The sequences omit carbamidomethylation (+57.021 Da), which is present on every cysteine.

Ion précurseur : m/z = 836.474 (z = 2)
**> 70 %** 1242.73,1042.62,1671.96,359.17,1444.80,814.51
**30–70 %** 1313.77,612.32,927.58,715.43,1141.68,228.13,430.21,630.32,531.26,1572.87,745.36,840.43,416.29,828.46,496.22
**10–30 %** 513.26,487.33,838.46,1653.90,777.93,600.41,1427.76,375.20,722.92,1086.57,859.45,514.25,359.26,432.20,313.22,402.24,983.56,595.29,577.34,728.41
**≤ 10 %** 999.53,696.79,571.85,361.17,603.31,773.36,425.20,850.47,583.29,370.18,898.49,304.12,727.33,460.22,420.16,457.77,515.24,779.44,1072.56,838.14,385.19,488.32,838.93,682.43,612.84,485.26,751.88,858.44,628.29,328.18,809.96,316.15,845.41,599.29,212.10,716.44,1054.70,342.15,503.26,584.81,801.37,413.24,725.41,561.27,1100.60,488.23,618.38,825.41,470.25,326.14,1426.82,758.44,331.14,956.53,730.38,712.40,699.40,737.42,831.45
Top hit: VQMATVDIVDIAGLVK, 0.99
Theoretical neutral mass: 1670.9277 Da
Matched intensity: 64%
Source protein: Ribosome-binding ATPase YchF (ychF, A0A1J7BSA8)
Species: Flavobacterium johnsoniae
Measured neutral mass: 1670.933 Da
Residues the ladder does not order: L14-K16
Assigned peaks: 228.13 b2; 316.15 int TVD; 331.14 int QMA; 342.15 b3-NH3; 359.17 b3; 359.26 y3; 416.29 y4; 430.21 b4; 487.33 y5; 513.26 b5-H2O; 531.26 b5; 600.41 y6; 612.32 b6-H2O; 630.32 b6; 715.43 y7; 722.92 y14++; 727.33 b7-H2O; 745.36 b7; 777.93 y15-H2O++; 814.51 y8; 840.43 b8-H2O; 858.44 b8; 927.58 y9; 1042.62 y10; 1141.68 y11; 1242.73 y12; 1313.77 y13; 1426.82 y14-H2O; 1427.76 y14-NH3; 1444.80 y14; 1572.87 y15

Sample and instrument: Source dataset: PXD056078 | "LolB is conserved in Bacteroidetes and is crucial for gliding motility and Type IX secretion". Organism: Flavobacterium johnsoniae. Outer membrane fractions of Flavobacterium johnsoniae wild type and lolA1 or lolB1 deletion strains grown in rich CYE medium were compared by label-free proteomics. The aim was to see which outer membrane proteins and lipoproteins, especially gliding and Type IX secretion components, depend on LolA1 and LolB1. The enzyme used for digestion was trypsin. Mass spectrometer used: timsTOF Pro.